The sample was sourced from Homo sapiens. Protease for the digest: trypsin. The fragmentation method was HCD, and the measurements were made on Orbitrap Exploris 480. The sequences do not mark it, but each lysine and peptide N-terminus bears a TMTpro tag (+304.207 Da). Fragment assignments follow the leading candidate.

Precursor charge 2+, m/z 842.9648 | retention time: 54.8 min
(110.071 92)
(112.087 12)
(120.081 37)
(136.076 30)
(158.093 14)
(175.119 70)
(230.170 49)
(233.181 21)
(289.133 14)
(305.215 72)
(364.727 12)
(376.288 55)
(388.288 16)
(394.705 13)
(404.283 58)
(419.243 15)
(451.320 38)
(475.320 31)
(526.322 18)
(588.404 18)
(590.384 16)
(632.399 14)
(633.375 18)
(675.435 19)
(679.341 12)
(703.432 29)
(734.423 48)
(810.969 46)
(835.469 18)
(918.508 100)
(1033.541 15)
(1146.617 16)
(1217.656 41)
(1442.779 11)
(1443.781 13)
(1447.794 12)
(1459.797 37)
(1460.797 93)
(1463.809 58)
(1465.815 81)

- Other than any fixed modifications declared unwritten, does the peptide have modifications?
  Yes, the peptide has oxidation on M5.

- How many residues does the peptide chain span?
  12 amino acid residues.

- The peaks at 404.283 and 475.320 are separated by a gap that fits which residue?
  Delta = 71.037; match: alanine (A) (residue mass 71.037).

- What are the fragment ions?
  112.087 (immonium R-NH3), 158.093 (y1-NH3), 175.119 (y1), 289.133 (y2-NH3), 305.215 (tag ion), 376.288 (a1), 404.283 (b1), 419.243 (y3), 475.320 (b2), 588.404 (b3), 633.375 (y5), 675.435 (a4), 703.432 (b4), 734.423 (y6), 810.969 (p-CH4SO++), 835.469 (y7), 918.508 (y8-CH4SO), 1033.541 (y9-CH4SO), 1146.617 (y10-CH4SO), 1217.656 (y11-CH4SO)

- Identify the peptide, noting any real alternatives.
  VALDM[Oxidation]TTLTIMR
Certainty: very strong, 99%
Competing matches: none found

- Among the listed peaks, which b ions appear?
  b1, b2, b3 and b4.

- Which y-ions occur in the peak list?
  y1, y3, y5, y6 and y7.

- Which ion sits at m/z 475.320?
  The peak at m/z 475.320 is b2: the first 2 residues (VA), charge 1+.

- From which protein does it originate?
  26S proteasome regulatory subunit 10B (PSMC6, P62333), residues 98 to 109.